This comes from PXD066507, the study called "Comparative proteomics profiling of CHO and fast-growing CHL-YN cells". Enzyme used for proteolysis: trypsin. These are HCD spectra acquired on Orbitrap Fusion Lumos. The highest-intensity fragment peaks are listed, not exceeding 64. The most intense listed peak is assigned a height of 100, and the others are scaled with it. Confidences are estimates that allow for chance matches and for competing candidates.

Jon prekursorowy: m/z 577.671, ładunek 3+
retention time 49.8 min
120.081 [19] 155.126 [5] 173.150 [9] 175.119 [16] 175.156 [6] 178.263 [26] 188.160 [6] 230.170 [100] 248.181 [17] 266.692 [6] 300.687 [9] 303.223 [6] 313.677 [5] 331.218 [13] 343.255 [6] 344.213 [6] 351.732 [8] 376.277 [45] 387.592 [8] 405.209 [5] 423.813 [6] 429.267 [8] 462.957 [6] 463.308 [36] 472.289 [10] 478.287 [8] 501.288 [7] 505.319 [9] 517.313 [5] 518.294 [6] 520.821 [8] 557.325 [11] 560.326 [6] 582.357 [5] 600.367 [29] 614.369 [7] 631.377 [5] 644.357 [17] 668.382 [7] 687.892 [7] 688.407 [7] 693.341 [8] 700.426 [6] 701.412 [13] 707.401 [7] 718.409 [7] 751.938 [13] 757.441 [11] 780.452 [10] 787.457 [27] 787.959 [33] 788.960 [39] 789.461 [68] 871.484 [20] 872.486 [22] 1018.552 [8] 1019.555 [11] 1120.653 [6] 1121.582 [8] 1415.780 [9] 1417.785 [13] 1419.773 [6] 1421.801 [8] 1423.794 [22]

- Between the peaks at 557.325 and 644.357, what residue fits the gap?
  The interval measures 87.032 and matches serine (S), residue mass 87.032.

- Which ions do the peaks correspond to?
  y1 376.277; y2 463.308; y3 600.367; y3^2 300.687; b2 429.267; b3 557.325; b4 644.357; b5 757.441; b6 871.484; b7 1018.552; y3-H2O 582.357; imm(F) 120.081; intact tag 230.170; b6 M+1 872.486

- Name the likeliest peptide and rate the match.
  [+229.1629]-AQQSLNFIHSK[+229.1629] 0.99